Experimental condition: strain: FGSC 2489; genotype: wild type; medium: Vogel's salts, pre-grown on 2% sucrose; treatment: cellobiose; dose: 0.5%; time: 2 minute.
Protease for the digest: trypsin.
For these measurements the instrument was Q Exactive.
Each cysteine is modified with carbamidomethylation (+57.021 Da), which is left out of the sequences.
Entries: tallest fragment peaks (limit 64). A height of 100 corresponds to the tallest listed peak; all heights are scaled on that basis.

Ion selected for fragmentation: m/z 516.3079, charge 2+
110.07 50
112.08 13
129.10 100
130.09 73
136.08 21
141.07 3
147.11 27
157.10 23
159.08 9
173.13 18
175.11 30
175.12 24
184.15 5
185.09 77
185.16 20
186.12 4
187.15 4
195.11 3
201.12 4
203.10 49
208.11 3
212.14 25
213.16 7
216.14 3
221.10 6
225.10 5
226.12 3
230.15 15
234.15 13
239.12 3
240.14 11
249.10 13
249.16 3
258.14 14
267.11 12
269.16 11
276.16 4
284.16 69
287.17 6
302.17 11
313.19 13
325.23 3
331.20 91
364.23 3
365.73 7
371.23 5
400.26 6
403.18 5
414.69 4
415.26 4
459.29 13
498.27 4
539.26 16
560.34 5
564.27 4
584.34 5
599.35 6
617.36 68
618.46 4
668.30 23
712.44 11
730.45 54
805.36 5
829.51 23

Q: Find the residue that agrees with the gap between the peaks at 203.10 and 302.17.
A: Between the peaks lies a gap of 99.07, matching valine (V), for which the residue mass is 99.07.

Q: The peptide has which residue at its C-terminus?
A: K = lysine.

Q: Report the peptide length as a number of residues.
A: Number of residues: 10.

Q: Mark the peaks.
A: 147.11 [y1] | 234.15 [y2] | 331.20 [y3] | 459.29 [y4] | 560.34 [y5] | 617.36 [y6] | 730.45 [y7] | 365.73 [y7(2+)] | 829.51 [y8] | 203.10 [b2] | 302.17 [b3] | 415.26 [b4] | 129.10 [y1-H2O] | 130.09 [y1-NH3] | 216.14 [y2-H2O] | 313.19 [y3-H2O] | 599.35 [y6-H2O] | 712.44 [y7-H2O] | 185.09 [b2-H2O] | 284.16 [b3-H2O] | 175.11 [a2] | 141.07 [GT-H2O internal] | 159.08 [GT internal] | 173.13 [TV-CO internal] | 185.16 [VL-CO internal] | 201.12 [TV internal] | 212.14 [TK-H2O internal] | 213.16 [VL internal] | 230.15 [TK internal] | 269.16 [GTK-H2O internal] | 287.17 [GTK internal] | 371.23 [TVLG internal] | 400.26 [LGTK internal]

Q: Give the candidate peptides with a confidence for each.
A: TTVLGTKPSK, 99%

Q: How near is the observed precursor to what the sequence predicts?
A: Calculation gives m/z 516.3084, hence an error of -1.0 ppm.

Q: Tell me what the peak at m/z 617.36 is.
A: m/z 617.36, ion y6, the last 6 residues (GTKPSK), charge 1+.

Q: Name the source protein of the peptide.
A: Multisynthetase complex auxiliary component p43 (NCU06307, Q7SAC3), residues 48 to 57.

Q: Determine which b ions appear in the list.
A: b2, b3 and b4.